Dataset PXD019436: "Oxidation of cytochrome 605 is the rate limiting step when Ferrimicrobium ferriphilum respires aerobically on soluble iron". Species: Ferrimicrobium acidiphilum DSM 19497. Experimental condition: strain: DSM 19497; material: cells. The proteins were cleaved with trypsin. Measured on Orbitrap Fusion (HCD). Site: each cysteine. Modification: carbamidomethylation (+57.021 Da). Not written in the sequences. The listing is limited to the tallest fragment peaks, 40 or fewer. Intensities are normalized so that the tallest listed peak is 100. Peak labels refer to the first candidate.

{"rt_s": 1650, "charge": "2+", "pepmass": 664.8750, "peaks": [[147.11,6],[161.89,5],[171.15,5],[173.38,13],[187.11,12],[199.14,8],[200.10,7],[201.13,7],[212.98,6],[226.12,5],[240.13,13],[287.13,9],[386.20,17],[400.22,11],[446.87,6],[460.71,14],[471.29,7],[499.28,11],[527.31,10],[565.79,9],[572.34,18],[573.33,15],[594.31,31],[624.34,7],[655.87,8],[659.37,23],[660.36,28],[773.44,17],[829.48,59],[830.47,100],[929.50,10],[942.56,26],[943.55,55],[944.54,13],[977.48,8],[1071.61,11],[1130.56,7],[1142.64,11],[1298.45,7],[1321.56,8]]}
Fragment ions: y1 (147.11), y5 (573.33), y6 (660.36), y7 (773.44), y8 (830.47), y9 (943.55), y10 (1071.61), y11 (1142.64), b2 (187.11), b4 (386.20), b5 (499.28), y10-H2O(2+) (527.31), b3-H2O (240.13), p-H2O(2+) (655.87), internal AQ (200.10), internal LS (201.13), internal SAQL (400.22)
What it could be:
  VSAQLGLSPQ(deam)TVK, fairly high
Mods: deamidation on Q10; Mass error: +0.5 ppm; Matched intensity: 53%; Bonds covered: 8 of 12; Source protein: Uncharacterized protein (FEAC_24890, A0A0D8FRP0); Protein's organism: Ferrimicrobium acidiphilum; Neutral mass: 1327.735 Da